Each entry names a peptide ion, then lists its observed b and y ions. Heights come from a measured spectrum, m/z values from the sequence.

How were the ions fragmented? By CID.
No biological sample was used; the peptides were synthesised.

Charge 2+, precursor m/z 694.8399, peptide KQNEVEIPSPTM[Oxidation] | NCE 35
(364.15, 1300) y3
(364.68, 200) b6 2+
(451.19, 200) y4
(500.25, 300) b4
(548.24, 8599) y5
(599.31, 1000) b5
(612.32, 400) b11 2+
(661.32, 2400) y6
(728.36, 2000) b6
(790.37, 700) y7
(841.44, 10000) b7
(889.43, 400) y8
(938.49, 300) b8
(1025.53, 1801) b9
(1132.52, 300) y10
(1223.63, 400) b11

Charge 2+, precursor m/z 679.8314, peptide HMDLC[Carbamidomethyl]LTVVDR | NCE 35
(269.11, 3479) b2
(290.15, 435) y2
(329.13, 435) b5 2+
(384.13, 1449) b3
(385.67, 145) b6 2+
(389.21, 1014) y3
(436.19, 435) b7 2+
(485.73, 435) b8 2+
(488.28, 1014) y4
(497.22, 1740) b4
(535.26, 435) b9 2+
(545.78, 435) y9 2+
(589.33, 2319) y5
(592.78, 435) b10 2+
(611.30, 580) y10 2+
(657.25, 3479) b5
(702.41, 1740) y6
(770.33, 1449) b6
(862.45, 3333) y7
(871.38, 724) b7
(970.45, 724) b8
(975.53, 2898) y8
(1069.52, 870) b9
(1090.56, 10000) y9
(1184.54, 1740) b10
(1221.60, 3767) y10

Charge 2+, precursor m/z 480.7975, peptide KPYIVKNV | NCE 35
(226.15, 2500) b2
(232.13, 3301) y2
(286.69, 300) y5 2+
(360.22, 2200) y3
(365.24, 700) b6 2+
(368.22, 200) y6 2+
(389.22, 600) b3
(416.75, 5898) y7 2+
(422.26, 8901) b7 2+
(459.29, 2600) y4
(502.30, 1899) b4
(572.38, 1200) y5
(601.37, 5400) b5
(729.47, 10000) b6
(735.44, 3799) y6
(832.49, 7100) y7
(843.51, 100) b7

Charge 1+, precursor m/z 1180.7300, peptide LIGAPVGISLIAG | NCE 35
(551.36, 200) b6
(608.38, 900) b7
(630.38, 200) y7
(721.46, 2600) b8
(808.49, 2700) b9
(826.50, 3999) y9
(897.54, 400) y10
(921.58, 6201) b10
(954.56, 1200) y11
(1034.66, 10000) b11
(1105.70, 6802) b12

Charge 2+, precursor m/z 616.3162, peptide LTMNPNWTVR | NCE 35
(215.14, 600) b2
(274.19, 300) y2
(375.24, 1500) y3
(386.71, 700) y6 2+
(443.73, 500) y7 2+
(460.22, 2200) b4
(509.25, 3301) y8 2+
(559.77, 800) y9 2+
(561.31, 700) y4
(671.32, 200) b6
(675.36, 400) y5
(772.41, 10000) y6
(857.40, 400) b7
(886.45, 3999) y7
(958.45, 100) b8
(1017.49, 2800) y8
(1057.51, 200) b9
(1118.54, 200) y9

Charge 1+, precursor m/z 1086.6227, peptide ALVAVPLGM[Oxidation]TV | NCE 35
(454.30, 200) b5
(551.36, 300) b6
(633.33, 10000) y6
(664.44, 200) b7
(721.46, 200) b8
(732.40, 1100) y7
(803.43, 400) y8
(868.50, 800) b9
(902.50, 100) y9
(969.54, 800) b10